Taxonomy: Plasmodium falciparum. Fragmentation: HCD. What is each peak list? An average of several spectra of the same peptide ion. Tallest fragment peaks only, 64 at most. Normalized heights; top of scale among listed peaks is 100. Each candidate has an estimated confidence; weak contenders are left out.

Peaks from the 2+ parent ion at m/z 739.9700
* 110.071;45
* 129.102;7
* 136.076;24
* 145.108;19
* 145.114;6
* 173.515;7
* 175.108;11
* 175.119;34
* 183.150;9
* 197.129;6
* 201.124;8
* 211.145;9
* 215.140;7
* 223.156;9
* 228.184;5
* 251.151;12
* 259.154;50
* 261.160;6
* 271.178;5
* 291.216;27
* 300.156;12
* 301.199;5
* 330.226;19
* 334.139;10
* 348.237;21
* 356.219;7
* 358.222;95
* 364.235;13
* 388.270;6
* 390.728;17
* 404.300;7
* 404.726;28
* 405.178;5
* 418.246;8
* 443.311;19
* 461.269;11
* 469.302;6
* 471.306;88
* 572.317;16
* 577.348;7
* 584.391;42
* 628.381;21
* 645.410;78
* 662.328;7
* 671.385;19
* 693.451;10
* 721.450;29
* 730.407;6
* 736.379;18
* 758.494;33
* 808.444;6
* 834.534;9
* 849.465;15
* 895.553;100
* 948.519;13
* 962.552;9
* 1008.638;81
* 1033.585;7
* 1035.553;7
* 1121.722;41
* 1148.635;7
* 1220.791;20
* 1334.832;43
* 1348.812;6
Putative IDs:
#1 (+144.10)-NVIIHIPLFLR, probability 0.99
Formula: C69[13C]3H119N18[15N]O14 | Calculated mass: 1477.9255 Da | Intensity explained: 68% | Residues the ladder does not order: P7-L10
Fragment matches:
* 110.071;45 <imm H>
* 129.102;7 <?>
* 136.076;24 <?>
* 145.108;19 <whole tag>
* 145.114;6 <?>
* 173.515;7 <?>
* 175.108;11 <?>
* 175.119;34 <y(1)>
* 183.150;9 <internal-IP-CO>
* 197.129;6 <?>
* 201.124;8 <?>
* 211.145;9 <internal-IP>
* 215.140;7 <?>
* 223.156;9 <internal-IH-CO>
* 228.184;5 <?>
* 251.151;12 <internal-IH>
* 259.154;50 <b(1)>
* 261.160;6 <internal-LF>
* 271.178;5 <y(2)-NH3>
* 291.216;27 <?>
* 300.156;12 <?>
* 301.199;5 <?>
* 330.226;19 <a(2)>
* 334.139;10 <?>
* 348.237;21 <?>
* 356.219;7 <?>
* 358.222;95 <b(2)>
* 364.235;13 <internal-IIH>
* 388.270;6 <?>
* 390.728;17 <?>
* 404.300;7 <?>
* 404.726;28 <?>
* 405.178;5 <?>
* 418.246;8 <y(3)-NH3>
* 443.311;19 <a(3)>
* 461.269;11 <?>
* 469.302;6 <?>
* 471.306;88 <b(3)>
* 572.317;16 <?>
* 577.348;7 <?>
* 584.391;42 <b(4)>
* 628.381;21 <y(5)-NH3>
* 645.410;78 <y(5)>
* 662.328;7 <?>
* 671.385;19 <?>
* 693.451;10 <a(5)>
* 721.450;29 <b(5)>
* 730.407;6 <?>
* 736.379;18 <?>
* 758.494;33 <y(6)>
* 808.444;6 <?>
* 834.534;9 <b(6)>
* 849.465;15 <?>
* 895.553;100 <y(7)>
* 948.519;13 <?>
* 962.552;9 <?>
* 1008.638;81 <y(8)>
* 1033.585;7 <?>
* 1035.553;7 <?>
* 1121.722;41 <y(9)>
* 1148.635;7 <?>
* 1220.791;20 <y(10)>
* 1334.832;43 <?>
* 1348.812;6 <?>